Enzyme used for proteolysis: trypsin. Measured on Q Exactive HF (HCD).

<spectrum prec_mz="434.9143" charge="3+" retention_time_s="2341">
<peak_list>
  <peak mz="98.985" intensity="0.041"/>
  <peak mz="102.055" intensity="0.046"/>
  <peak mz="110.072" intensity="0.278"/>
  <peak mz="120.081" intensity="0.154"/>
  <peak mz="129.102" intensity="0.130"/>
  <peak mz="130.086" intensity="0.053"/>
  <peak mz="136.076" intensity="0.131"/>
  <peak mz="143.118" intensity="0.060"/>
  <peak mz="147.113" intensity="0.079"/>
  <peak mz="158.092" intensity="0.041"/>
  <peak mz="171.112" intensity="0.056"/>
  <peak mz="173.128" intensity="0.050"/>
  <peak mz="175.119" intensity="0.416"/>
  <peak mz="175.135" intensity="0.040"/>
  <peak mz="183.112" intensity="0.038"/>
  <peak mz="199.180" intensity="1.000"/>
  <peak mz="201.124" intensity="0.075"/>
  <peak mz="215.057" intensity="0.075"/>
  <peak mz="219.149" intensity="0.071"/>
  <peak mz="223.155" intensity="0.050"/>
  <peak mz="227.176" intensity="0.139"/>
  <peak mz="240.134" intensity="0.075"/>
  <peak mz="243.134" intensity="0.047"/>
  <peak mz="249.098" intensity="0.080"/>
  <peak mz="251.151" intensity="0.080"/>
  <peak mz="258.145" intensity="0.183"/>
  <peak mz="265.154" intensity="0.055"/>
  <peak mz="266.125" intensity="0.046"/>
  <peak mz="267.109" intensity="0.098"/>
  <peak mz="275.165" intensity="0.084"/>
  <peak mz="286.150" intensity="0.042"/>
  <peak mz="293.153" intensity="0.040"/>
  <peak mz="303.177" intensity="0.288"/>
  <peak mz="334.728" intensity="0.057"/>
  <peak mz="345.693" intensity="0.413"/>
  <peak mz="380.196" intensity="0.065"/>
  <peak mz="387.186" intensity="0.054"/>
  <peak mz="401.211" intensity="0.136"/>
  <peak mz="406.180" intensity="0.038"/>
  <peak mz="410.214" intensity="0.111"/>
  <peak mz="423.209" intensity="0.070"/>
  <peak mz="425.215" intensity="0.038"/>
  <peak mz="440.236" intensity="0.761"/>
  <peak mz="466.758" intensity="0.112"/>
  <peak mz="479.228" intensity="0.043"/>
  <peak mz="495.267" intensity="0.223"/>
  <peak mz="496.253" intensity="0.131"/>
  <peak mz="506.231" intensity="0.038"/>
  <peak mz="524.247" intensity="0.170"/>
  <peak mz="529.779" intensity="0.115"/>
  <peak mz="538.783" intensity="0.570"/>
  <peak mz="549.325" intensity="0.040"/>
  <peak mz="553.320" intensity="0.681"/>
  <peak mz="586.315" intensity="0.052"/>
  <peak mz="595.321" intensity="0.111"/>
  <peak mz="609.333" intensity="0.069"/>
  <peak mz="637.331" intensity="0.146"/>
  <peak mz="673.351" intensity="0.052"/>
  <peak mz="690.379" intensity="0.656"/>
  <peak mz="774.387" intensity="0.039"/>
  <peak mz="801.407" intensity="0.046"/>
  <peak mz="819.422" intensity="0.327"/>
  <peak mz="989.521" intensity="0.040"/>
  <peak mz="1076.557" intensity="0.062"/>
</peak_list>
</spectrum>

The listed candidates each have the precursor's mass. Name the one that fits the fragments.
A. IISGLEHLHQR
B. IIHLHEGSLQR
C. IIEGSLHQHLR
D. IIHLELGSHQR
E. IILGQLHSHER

Answer: A, IISGLEHLHQR.

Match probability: 0.99
Peak annotations:
- 175.119: y1 +R
- 303.177: y2 +Q
- 440.236: y3 +H
- 553.320: y4 +L
- 690.379: y5 +H
- 345.693: y5++
- 819.422: y6 +E
- 410.214: y6++
- 466.758: y7++ +L
- 989.521: y8 +G
- 495.267: y8++
- 1076.557: y9 +S
- 538.783: y9++
- 595.321: y10++ +I
- 227.176: b2 +II
- 158.092: y1-NH3
- 286.150: y2-NH3
- 423.209: y3-NH3
- 673.351: y5-NH3
- 801.407: y6-H2O
- 401.211: y6-H2O++
- 529.779: y9-H2O++
- 586.315: y10-H2O++
- 199.180: a2
- 143.118: int(GL-CO)
- 171.112: int(GL)
- 173.128: int(IS-CO)
- 183.112: int(IS-H2O)
- 201.124: int(IS)
- 223.155: int(HL-CO)
- 240.134: int(ISG-H2O)
- 243.134: int(LE)
- 249.098: int(EH-H2O)
- 251.151: int(HL)
- 258.145: int(ISG)
- 266.125: int(HQ)
- 267.109: int(EH)
- 380.196: int(LEH)
- 387.186: int(SGLE)
- 102.055: imm. E
- 110.072: imm. H